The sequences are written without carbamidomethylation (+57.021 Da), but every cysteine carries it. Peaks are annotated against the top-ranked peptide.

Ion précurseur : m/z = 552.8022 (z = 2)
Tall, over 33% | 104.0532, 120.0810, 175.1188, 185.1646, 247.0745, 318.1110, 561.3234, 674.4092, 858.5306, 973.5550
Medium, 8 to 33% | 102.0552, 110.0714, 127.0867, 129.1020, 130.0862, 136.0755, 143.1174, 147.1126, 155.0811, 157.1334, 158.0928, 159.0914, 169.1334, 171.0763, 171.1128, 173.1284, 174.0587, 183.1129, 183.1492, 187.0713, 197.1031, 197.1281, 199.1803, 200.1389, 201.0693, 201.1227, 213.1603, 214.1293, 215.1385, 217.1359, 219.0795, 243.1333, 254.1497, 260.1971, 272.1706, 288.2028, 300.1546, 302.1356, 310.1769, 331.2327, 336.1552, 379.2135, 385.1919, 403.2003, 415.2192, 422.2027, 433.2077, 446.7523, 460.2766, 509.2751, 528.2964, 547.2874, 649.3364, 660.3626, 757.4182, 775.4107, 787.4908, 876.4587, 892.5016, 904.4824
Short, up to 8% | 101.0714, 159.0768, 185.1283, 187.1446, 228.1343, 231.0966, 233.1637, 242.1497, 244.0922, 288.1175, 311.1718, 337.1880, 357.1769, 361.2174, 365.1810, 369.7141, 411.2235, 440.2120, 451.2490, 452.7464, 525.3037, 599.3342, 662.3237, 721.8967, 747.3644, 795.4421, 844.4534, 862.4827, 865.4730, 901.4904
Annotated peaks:
147.1126 → y1
260.1971 → y2
331.2327 → y3
460.2766 → y4
561.3234 → y5
674.4092 → y6
787.4908 → y7
858.5306 → y8
973.5550 → y9
247.0745 → b2
318.1110 → b3
129.1020 → y1-H2O
130.0862 → y1-NH3
219.0795 → a2
300.1546 → int DAI
302.1356 → int TEA
415.2192 → int LTEA
102.0552 → immonium E
104.0532 → immonium M
Putative peptide: MDAILTEAIK
Match confidence: secure
PTMs: none
Calculated mass: 1103.5896 Da
Mass error: +0.2 ppm
Bond coverage: 9 of 9
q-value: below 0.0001
Taxon: Homo sapiens
Precursor neutral mass: 1103.590 Da
Residues the ladder does not order: none

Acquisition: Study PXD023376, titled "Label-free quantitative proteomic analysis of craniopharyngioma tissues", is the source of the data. The sample derives from Homo sapiens. Sample details: material: tumor tissue; clinical group: papillary craniopharyngioma. Cleavage enzyme: trypsin. The measurements used Q Exactive Plus as the mass spectrometer and HCD for fragmentation.